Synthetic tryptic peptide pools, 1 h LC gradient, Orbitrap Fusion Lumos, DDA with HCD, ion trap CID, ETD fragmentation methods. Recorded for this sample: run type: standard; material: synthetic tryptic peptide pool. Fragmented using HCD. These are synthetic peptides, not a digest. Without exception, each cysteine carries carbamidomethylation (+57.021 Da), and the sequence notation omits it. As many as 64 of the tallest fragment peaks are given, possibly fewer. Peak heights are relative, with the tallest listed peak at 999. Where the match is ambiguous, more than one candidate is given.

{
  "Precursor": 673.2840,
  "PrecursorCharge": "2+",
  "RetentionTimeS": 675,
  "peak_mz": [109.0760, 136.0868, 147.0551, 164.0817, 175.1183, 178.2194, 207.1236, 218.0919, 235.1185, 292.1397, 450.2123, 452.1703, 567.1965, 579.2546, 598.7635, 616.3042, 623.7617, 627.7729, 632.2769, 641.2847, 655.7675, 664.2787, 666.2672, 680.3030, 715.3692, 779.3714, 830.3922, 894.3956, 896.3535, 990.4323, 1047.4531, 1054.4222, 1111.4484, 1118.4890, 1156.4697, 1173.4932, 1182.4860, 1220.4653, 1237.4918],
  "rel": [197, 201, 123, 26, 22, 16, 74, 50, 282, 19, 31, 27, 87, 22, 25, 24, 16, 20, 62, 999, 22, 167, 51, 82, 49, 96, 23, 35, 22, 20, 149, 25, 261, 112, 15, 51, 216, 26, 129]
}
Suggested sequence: (+26.02)-HAGCDVTEM(+15.99)QR - 80%
Measured neutral mass: 1344.553 Da
Matched peaks: 175.1183 -> y1, 450.2123 -> y3, 579.2546 -> y4, 680.3030 -> y5, 779.3714 -> y6, 894.3956 -> y7, 1054.4222 -> y8, 1111.4484 -> y9, 1182.4860 -> y10, 164.0817 -> b1, 235.1185 -> b2, 292.1397 -> b3, 452.1703 -> b4, 567.1965 -> b5, 666.2672 -> b6, 896.3535 -> b8, 616.3042 -> y5-CH4SO, 715.3692 -> y6-CH4SO, 830.3922 -> y7-CH4SO, 990.4323 -> y8-CH4SO, 1047.4531 -> y9-CH4SO, 1118.4890 -> y10-CH4SO, 136.0868 -> a1, 207.1236 -> a2, 641.2847 -> precursor-CH4SO++, 664.2787 -> precursor-H2O++